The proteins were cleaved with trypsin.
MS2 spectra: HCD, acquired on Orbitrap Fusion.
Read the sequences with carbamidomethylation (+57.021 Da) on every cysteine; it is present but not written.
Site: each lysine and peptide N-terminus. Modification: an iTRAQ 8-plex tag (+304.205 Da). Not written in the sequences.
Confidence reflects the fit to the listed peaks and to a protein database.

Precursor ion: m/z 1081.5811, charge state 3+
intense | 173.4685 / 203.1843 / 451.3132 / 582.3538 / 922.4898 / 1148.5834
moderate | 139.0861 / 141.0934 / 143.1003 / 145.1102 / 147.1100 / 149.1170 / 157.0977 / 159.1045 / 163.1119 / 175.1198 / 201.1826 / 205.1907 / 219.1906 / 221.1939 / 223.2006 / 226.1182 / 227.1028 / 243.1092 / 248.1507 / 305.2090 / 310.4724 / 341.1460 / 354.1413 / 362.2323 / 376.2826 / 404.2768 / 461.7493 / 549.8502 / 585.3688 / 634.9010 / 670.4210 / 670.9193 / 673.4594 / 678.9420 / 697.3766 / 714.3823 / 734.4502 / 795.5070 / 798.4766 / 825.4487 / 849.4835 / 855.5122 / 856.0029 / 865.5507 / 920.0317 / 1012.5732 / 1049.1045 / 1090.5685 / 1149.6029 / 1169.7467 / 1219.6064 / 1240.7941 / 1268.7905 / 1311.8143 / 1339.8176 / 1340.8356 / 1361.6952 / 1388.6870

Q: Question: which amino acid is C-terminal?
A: K, lysine.

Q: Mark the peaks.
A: 451.31 y1+, 582.35 y2+, 697.38 y3+, 825.45 y4+, 922.49 y5+, 461.75 y5++, 1148.58 y7+, 1219.61 y8+, 404.28 b1+, 673.46 b3+, 549.85 b7++, 1169.75 b8+, 585.37 b8++, 1268.79 b9+, 634.90 b9++, 1339.82 b10+, 670.42 b10++, 734.45 b11++, 798.48 b12++, 855.51 b13++, 1012.57 b16++, 1388.69 y10-NH3+, 376.28 a1+, 1240.79 a9+, 226.12 int PQ, 227.10 int PE, 243.11 int QN, 341.15 int PQD, 305.21 tag ion, 670.92 b10++ M+1

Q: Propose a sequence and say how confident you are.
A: {"VLRPQVTAVAQQNQGEAPEPQDMK": "almost certain"}

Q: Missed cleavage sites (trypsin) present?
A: Zero missed sites.

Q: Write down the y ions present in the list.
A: y1, y2, y3, y4, y5, y7 and y8.

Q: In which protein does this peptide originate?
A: Cytoplasmic dynein 1 heavy chain 1 (A0A480ITF4), residues 503 to 526 (shared; other genes: 15).